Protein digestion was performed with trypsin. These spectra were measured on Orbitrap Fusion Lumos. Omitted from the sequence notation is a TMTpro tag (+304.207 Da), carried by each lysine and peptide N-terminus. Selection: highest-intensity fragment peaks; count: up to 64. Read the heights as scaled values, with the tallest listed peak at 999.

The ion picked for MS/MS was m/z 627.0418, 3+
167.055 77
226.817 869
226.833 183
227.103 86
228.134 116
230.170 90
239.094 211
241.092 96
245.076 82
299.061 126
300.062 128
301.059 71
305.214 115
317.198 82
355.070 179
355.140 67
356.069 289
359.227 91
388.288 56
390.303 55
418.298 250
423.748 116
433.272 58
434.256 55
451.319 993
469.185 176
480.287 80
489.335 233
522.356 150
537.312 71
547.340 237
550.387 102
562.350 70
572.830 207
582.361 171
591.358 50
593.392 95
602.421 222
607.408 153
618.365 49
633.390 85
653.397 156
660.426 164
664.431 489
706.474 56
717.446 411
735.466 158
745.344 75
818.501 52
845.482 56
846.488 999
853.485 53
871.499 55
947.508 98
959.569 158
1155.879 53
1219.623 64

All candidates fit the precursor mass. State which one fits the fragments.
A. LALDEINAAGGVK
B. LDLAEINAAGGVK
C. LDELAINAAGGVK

A. Matching the b and y ions to the spectrum gives 11 for A, 9 for B and 8 for C.

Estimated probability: 0.99
Fragment ions:
y1	451.319
y2	550.387
y3	607.408
y4	664.431
y5	735.466
b1	418.298
b2	489.335
b3	602.421
b4	717.446
b5	846.488
b6	959.569
y9-H2O^2	572.830
a1	390.303
internal IN	228.134
internal DE	245.076
intact tag	305.214